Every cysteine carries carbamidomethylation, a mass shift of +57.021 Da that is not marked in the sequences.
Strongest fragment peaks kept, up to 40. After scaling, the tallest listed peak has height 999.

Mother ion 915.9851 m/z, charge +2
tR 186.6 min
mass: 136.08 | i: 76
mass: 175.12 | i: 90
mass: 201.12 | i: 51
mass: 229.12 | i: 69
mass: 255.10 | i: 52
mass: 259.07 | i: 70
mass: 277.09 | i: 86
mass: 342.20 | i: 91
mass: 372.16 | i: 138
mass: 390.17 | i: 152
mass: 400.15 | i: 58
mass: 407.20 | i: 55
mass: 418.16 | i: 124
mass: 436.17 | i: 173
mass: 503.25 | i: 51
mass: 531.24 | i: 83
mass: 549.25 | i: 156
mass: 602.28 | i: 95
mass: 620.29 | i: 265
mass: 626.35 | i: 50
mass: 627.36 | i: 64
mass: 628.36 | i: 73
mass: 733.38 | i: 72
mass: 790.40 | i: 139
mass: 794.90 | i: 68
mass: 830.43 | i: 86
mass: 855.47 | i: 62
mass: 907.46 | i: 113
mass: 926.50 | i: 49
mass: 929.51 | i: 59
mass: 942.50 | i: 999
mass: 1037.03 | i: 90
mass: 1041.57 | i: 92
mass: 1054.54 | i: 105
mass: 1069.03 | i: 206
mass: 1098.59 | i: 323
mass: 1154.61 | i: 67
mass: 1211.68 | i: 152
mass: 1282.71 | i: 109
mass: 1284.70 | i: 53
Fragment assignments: 175.12: y1 +R | 942.50: y10 | 1041.57: y11 +V | 1098.59: y12 +G | 1211.68: y13 +L | 1282.71: y14 +A | 436.17: b3 +(ac)-ETY | 549.25: b4 +L | 620.29: b5 +A | 733.38: b6 +L | 790.40: b7 +G | 255.10: b2-H2O | 418.16: b3-H2O | 531.24: b4-H2O | 602.28: b5-H2O | 907.46: p-NH3++ | 136.08: imm(Y)
Proposed sequence: (ac)-ETYLALGVPGASVAEGVR (prob. 0.40)

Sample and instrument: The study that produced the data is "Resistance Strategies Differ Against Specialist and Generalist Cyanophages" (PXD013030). Sample conditions: organism: Synechococcus; treatment: cyanophage infection. Protein digestion was performed with trypsin. Instrument: Q Exactive (fragmentation by HCD).